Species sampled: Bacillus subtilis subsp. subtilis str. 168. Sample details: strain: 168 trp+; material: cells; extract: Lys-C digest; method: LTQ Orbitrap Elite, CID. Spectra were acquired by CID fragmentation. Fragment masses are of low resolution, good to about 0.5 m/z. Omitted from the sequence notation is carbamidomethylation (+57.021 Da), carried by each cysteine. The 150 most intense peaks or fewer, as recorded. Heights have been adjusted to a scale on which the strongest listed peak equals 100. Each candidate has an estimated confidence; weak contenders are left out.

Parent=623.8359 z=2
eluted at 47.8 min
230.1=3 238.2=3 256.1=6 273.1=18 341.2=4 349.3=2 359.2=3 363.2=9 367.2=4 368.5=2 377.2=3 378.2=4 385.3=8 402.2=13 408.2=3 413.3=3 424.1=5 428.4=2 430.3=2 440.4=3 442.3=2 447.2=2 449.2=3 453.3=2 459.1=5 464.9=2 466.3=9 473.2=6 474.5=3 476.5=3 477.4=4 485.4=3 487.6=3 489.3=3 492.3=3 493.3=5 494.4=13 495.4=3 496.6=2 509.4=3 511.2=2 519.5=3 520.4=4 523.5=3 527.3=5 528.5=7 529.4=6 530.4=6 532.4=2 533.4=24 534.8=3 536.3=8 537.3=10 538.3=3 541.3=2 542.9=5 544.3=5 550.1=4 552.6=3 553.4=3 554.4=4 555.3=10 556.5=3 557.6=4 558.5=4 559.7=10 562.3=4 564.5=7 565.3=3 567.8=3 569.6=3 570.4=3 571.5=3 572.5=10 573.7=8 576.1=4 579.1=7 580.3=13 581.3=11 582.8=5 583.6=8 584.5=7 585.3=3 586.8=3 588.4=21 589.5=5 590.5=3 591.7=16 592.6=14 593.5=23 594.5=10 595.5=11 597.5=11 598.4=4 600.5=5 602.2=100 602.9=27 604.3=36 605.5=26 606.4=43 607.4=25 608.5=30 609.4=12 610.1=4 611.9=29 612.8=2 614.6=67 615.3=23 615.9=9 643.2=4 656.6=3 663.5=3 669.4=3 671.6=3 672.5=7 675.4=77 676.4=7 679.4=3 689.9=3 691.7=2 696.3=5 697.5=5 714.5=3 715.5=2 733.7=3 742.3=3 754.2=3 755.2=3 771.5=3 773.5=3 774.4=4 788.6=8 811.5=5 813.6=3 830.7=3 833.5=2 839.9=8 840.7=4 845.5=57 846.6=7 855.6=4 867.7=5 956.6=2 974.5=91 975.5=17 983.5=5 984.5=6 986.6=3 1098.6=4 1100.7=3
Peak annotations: 363.2 y3, 533.4 y5, 604.3 y6, 675.4 y7, 845.5 y9, 974.5 y10, 273.1 b2, 402.2 b3, 714.5 b7, 256.1 b2-17, 385.3 b3-17, 442.3 b4-17, 555.3 b5-17, 614.6 precursor-18^2, 556.5 b5-17 isotope, 676.4 y7 isotope, 846.6 y9 isotope, 975.5 y10 isotope
Rank 1: [+43.0058]-TKEGIAAGLSEK
Estimated confidence: 0.45
Alternatives: TK[+43.0058]EGIAAGLSEK (confidence 0.40)
Source protein: Aerobic glycerol-3-phosphate dehydrogenase (glpD, P18158)
Measured neutral mass: 1245.657 Da